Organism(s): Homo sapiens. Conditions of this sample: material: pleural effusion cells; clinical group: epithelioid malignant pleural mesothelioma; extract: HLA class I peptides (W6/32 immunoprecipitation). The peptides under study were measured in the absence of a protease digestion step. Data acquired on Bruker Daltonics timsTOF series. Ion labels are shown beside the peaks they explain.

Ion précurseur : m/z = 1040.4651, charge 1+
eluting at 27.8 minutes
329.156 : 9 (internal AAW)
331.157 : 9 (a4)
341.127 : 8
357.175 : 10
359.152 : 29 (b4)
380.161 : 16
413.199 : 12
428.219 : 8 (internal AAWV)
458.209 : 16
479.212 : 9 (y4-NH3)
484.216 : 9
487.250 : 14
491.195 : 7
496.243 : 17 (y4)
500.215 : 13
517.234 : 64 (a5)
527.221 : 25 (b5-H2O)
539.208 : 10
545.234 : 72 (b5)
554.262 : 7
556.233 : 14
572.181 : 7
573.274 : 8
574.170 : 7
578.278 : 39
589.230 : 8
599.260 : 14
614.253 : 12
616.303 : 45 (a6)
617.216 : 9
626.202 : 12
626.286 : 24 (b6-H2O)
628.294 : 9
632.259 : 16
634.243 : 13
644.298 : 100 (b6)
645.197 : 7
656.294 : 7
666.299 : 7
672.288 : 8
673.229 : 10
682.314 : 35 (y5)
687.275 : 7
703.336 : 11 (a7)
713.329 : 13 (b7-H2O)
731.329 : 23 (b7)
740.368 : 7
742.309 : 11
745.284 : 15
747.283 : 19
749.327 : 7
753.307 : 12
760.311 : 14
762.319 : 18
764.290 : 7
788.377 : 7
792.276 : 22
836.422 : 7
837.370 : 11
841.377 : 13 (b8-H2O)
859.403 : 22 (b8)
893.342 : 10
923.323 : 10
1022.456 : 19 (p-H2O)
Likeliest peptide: SEAAWVSQY
How sure: almost certain, 99%
Also possible: nothing close
Modified residues: none | Theoretical neutral mass: 1039.4611 Da | Mass error: -3.1 ppm | Backbone bonds with an ion: 5 of 8 | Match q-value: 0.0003 | Protein match: RAD50-interacting protein 1 (RINT1, Q6NUQ1) | Protein positions: 456-464 | Organism: Homo sapiens | Measured neutral mass: 1039.458 Da